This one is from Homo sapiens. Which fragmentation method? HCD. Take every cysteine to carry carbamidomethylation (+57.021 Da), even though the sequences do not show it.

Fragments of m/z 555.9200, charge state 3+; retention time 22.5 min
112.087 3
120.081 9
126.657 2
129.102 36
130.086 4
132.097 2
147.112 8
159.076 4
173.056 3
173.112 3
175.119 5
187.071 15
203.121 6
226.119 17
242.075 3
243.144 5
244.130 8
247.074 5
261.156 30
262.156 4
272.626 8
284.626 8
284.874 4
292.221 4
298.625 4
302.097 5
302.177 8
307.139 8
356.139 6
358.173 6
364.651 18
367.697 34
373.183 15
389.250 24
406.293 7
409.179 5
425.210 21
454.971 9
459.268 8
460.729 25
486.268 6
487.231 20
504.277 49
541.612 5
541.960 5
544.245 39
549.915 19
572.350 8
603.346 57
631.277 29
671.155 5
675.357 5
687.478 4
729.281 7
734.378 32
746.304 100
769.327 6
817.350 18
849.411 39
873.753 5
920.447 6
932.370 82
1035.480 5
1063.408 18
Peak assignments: y1 +K = 147.11, y2 +N = 261.16, y3 +K = 389.25, y4 +D = 504.28, y5 +V = 603.35, y5 2+ = 302.18, y6 +M = 734.38, y6 2+ = 367.70, y7 +D = 849.41, y7 2+ = 425.21, y8 +A = 920.45, y8 2+ = 460.73, y9 +D = 1035.48, b3 +RSE = 373.18, b4 +N = 487.23, b5 +G = 544.25, b5 2+ = 272.63, b6 +S = 631.28, b7 +D = 746.30, b8 +A = 817.35, b8 2+ = 409.18, b9 +D = 932.37, b10 +M = 1063.41, y1-H2O = 129.10, y1-NH3 = 130.09, y2-H2O = 243.14, y2-NH3 = 244.13, y4-H2O = 486.27, b6-H2O 2+ = 307.14, b7-NH3 = 729.28, b7-H2O 2+ = 364.65, precursor-H2O 3+ = 549.92, internal DA-CO = 159.08, internal DA = 187.07, internal DM = 247.07, internal DAD = 302.10, internal DKN = 358.17, imm(R-NH3) = 112.09
Proposed sequence: RSENGSDADMVDKNK
Match confidence: confident
Other contenders: none
Elemental formula: C64H108N22O28S
Intensity explained: 85%
Bonds covered: 12 of 14
Protein's organism: Homo sapiens